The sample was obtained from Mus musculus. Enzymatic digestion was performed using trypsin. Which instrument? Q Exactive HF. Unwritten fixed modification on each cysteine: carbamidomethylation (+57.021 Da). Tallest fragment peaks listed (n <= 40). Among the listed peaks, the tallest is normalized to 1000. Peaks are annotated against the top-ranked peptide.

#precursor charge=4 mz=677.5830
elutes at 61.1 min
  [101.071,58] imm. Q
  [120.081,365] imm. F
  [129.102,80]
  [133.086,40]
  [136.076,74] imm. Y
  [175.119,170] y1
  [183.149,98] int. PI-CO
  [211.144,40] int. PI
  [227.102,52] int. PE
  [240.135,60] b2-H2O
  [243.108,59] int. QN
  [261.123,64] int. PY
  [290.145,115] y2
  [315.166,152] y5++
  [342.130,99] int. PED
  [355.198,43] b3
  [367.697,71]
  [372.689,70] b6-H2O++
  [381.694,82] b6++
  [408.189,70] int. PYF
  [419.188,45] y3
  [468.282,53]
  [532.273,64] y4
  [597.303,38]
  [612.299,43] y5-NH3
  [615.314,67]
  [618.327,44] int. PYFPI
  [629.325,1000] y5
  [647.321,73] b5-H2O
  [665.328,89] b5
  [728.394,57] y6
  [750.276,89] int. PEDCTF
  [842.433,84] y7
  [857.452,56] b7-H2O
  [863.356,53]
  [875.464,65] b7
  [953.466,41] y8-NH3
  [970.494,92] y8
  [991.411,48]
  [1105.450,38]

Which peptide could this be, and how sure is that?
  EKPYFPIPEDCTFIQNVPLEDR | 99%

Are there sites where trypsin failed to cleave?
No, none.

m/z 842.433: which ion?
The peak at m/z 842.433 is assigned to y7, which represents the last 7 residues (NVPLEDR), charge 1+.

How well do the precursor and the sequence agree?
Referenced to the computed m/z of 677.5823, the error is +1.1 ppm.

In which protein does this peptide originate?
Heterogeneous nuclear ribonucleoprotein U (Hnrnpu, Q8VEK3), residues 439 to 460.